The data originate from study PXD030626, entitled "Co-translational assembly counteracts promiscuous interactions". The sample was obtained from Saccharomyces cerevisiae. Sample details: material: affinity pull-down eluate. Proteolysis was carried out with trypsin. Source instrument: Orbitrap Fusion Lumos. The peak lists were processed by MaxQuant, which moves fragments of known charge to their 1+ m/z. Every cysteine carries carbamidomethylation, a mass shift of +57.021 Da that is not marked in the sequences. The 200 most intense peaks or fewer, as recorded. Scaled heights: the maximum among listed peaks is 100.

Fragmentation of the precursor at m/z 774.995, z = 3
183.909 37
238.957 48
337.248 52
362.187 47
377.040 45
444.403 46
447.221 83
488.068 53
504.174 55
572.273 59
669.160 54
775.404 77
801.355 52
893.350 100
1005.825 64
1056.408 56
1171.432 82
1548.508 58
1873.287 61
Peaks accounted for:
447.22: y4
893.35: y8
1056.41: y9 +Y
1171.43: y10 +D
Putative IDs:
1. TANANQTHSNIDYDTDDGNEK (confidence 60%)